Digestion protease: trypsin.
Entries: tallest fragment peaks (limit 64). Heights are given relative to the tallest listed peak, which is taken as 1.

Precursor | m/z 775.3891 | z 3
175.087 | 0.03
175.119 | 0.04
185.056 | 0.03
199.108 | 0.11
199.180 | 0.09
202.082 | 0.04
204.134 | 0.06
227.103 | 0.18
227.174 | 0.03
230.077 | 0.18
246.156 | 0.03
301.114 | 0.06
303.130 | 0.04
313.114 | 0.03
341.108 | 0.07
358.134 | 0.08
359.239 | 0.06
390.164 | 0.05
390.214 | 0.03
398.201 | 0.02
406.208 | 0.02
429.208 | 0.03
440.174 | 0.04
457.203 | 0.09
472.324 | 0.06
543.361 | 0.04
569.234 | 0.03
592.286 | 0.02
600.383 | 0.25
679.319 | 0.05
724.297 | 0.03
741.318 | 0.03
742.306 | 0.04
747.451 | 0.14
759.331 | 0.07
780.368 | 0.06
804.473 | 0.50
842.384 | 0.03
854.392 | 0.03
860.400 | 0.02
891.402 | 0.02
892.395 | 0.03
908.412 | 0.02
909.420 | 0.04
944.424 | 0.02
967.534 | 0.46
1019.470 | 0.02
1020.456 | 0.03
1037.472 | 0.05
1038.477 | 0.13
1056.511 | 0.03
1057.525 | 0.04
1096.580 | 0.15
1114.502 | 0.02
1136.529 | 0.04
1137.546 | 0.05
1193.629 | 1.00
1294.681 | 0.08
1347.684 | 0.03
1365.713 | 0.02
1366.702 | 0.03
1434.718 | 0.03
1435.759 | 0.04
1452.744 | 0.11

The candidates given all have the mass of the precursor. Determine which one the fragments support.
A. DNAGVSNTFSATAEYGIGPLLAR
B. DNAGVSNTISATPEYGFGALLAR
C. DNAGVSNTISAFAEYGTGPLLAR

DNAGVSNTISATPEYGFGALLAR, listed as B.

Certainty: 99%
Assigned peaks: 175.12 y1; 199.11 internal TP; 199.18 internal LL-CO; 202.08 a2; 227.10 internal PE; 227.17 internal LL; 230.08 b2; 246.16 y2; 301.11 b3; 303.13 internal SNT; 341.11 b4-NH3; 358.13 b4; 359.24 y3; 390.16 internal PEY; 429.21 a5; 440.17 b5-NH3; 457.20 b5; 472.32 y4; 543.36 y5; 600.38 y6; 741.32 b8-H2O; 742.31 b8-NH3; 747.45 y7; 759.33 b8; 804.47 y8; 854.39 b9-H2O; 967.53 y9; 1096.58 y10; 1114.50 b12-NH3; 1193.63 y11; 1294.68 y12; 1365.71 y13; 1452.74 y14